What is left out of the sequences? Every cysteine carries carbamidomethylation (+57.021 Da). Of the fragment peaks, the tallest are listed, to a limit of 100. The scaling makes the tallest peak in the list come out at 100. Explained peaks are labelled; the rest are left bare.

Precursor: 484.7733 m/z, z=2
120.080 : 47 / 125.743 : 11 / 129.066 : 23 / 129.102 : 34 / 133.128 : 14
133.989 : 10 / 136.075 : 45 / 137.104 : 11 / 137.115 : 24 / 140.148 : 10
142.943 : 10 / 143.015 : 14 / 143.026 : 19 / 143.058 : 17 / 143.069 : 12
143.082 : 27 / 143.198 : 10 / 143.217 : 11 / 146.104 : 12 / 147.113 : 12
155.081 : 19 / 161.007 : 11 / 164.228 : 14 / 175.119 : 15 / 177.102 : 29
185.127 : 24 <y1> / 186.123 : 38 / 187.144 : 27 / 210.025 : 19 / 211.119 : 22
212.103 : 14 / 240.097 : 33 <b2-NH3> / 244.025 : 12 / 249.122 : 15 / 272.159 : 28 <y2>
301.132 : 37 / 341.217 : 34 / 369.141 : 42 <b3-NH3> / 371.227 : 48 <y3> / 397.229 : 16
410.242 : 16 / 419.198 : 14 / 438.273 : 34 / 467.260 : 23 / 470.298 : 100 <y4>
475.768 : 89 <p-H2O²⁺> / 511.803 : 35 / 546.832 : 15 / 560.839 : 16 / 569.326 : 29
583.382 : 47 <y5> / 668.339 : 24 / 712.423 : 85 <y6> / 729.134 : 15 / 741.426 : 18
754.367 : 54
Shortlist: {"QQEIVVSR[+10.0083]": "very high, 99%"}
Modifications: a heavy SILAC label on R8; Formula: C34[13C]6H71N9[15N]4O14; Monoisotopic mass: 967.5326 Da; Error: -0.6 ppm; Intensity explained: 33%; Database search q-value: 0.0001; From protein: Splicing factor 3B subunit 3 (SF3B3, Q15393); Position in protein: 27-34; Measured neutral mass: 967.532 Da

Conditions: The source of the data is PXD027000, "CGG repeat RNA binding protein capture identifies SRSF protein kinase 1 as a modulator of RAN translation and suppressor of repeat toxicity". Species: Homo sapiens. Recorded for this sample: strain: HEK293T; material: cells; extract: FLAG pull-down of PP7-tagged RNA. Cleaved with trypsin. Spectra were acquired by HCD fragmentation; the instrument was Orbitrap Fusion.